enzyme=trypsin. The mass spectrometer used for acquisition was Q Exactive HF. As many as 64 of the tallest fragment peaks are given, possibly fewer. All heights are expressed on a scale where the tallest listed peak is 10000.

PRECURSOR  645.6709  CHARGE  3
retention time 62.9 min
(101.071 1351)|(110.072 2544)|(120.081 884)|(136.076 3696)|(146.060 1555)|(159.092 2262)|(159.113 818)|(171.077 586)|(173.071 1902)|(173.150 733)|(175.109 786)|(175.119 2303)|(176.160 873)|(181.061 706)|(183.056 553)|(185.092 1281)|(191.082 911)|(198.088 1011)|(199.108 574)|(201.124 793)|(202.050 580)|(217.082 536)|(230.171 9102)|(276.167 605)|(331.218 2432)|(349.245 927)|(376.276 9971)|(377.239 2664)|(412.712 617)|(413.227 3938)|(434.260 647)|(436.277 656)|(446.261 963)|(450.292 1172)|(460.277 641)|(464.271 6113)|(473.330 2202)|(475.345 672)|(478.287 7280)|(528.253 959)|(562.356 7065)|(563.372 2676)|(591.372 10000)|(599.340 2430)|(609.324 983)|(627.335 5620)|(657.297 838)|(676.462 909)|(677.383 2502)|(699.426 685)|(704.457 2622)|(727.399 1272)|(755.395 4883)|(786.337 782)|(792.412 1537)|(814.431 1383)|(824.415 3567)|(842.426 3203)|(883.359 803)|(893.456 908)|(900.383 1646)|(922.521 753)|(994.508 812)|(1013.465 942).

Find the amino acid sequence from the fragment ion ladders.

Precursor m/z 645.6709, charge 3+, neutral mass 1933.991 Da.

In the y series, reading runs from the C-terminus and begins at water plus a proton (19.018):
y1 376.276: +357.258 = K(+229.16)
y2 562.356: +186.080 = W
y3 677.383: +115.027 = D
y4 792.412: +115.029 = D
y5 893.456: +101.044 = T
y6 994.508: +101.052 = T
From the last y ion to the whole peptide (MH+): 940.49 = an unassigned stretch

From the N-terminus, the b series, with one proton (1.007) as its origin:
b1 377.239: +376.232 = F with the terminal +229.16
b2 464.271: +87.032 = S
b3 627.335: +163.064 = Y
b4 755.395: +128.060 = Q
b5 842.426: +87.031 = S

The complement of y 994.508 lies 99.07 from b 842.426: V

The matching sequence is (+229.16)-FSYQSVTTDDWK(+229.16), which has a calculated mass of 1933.983 Da.

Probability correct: 99%
Marked peaks:
376.276 → y1
230.171 → cleaved tag
562.356 → y2
464.271 → b2
627.335 → b3
755.395 → b4
136.076 → imm(Y)
824.415 → b5-H2O
842.426 → b5
377.239 → b1
677.383 → y3
599.340 → a3
159.092 → imm(W)
792.412 → y4
814.431 → a5
101.071 → imm(Q)
727.399 → a4
609.324 → b3-H2O
446.261 → b2-H2O
349.245 → a1
893.456 → y5
120.081 → imm(F)
994.508 → y6
201.124 → internal-VT
436.277 → a2
217.082 → internal-TD